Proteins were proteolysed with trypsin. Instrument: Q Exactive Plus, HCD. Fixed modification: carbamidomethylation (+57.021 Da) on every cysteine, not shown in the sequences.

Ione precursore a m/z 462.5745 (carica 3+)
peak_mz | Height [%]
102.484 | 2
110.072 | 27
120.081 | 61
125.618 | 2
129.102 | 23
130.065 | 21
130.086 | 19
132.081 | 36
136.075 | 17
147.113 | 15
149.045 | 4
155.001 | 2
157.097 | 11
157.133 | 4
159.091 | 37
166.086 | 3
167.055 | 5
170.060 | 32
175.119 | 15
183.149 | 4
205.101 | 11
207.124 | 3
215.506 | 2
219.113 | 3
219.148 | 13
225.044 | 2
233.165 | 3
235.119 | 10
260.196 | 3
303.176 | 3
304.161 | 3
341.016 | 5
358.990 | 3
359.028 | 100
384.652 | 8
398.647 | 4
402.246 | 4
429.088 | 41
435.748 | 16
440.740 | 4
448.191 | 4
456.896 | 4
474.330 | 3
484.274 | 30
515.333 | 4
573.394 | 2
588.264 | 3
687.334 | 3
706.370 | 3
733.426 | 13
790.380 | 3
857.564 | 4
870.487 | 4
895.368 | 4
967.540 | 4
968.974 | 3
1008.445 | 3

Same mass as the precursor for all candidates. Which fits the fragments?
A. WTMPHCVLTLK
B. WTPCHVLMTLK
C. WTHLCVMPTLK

A
Ion types: b and y; matched: 9 for A, 2 for B and 2 for C.

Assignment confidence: 99%
Interpreted peaks: 110.072: immonium H | 129.102: y1-H2O | 130.086: y1-NH3 | 147.113: y1 | 159.091: immonium W | 260.196: y2 | 435.748: y7++ | 456.896: precursor-NH3+++ | 474.330: y4 | 484.274: y8++ | 573.394: y5 | 733.426: y6 | 870.487: y7 | 967.540: y8